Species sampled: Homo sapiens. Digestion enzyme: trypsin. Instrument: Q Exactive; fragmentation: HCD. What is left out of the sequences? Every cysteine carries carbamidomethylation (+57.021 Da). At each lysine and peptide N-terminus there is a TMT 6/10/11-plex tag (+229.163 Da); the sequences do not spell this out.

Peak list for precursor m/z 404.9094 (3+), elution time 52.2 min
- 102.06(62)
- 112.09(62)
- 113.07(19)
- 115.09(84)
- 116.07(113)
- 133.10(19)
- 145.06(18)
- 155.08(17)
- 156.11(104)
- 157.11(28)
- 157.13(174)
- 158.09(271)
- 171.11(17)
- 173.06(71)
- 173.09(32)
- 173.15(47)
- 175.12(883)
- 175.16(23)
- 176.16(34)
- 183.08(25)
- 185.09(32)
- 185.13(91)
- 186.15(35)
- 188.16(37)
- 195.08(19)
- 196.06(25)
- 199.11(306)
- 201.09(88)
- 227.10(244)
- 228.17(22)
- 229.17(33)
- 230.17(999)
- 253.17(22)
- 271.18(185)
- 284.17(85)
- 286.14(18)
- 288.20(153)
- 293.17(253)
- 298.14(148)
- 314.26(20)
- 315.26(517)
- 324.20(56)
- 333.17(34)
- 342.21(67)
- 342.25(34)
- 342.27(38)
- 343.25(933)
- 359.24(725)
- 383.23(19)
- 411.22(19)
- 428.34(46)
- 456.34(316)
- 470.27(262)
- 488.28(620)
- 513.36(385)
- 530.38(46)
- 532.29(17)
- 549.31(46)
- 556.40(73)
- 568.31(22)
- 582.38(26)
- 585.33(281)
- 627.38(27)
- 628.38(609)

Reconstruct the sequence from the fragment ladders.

The precursor m/z of 404.9094 at charge 3+ translates to a neutral mass of 1211.706 Da.

y series, C-terminal residue first, counted from water plus a proton (19.018):
y1 175.12: +156.10 = R
y2 288.20: +113.08 = L/I
y3 359.24: +71.04 = A
y4 488.28: +129.04 = E
y5 585.33: +97.05 = P
Subtracting the last y ion from MH+: 627.38 = a gap of unknown composition

b series, read from the N-terminus, starting from a proton (1.007):
b1 343.25: +342.24 = L/I with the terminal +229.16
b2 456.34: +113.09 = L/I
b3 513.36: +57.02 = G
b4 628.38: +115.02 = D

Matched peptide: ILGDPEALR. Calculated mass: 1211.708 Da. These steps cannot tell L from I.

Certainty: 99%
Peaks accounted for:
| m/z | ion |
|---|---|
| 175.12 | y_1 +R |
| 288.20 | y_2 +L |
| 359.24 | y_3 +A |
| 488.28 | y_4 +E |
| 585.33 | y_5 +P |
| 293.17 | y_5++ |
| 343.25 | b_1 +I |
| 456.34 | b_2 +L |
| 513.36 | b_3 +G |
| 628.38 | b_4 +D |
| 157.11 | y_1-H2O |
| 158.09 | y_1-NH3 |
| 271.18 | y_2-NH3 |
| 342.21 | y_3-NH3 |
| 470.27 | y_4-H2O |
| 568.31 | y_5-NH3 |
| 284.17 | y_5-H2O++ |
| 315.26 | a_1 |
| 428.34 | a_2 |
| 145.06 | internal-GD-CO |
| 157.13 | internal-AL-CO |
| 171.11 | internal-LG |
| 173.06 | internal-GD |
| 173.09 | internal-EA-CO |
| 183.08 | internal-EA-H2O |
| 185.13 | internal-AL |
| 199.11 | internal-PE-CO |
| 201.09 | internal-EA |
| 227.10 | internal-PE |
| 286.14 | internal-LGD |
| 298.14 | internal-PEA |
| 411.22 | internal-PEAL |
| 102.06 | imm E |
| 112.09 | imm R-NH3 |
| 230.17 | cleaved tag |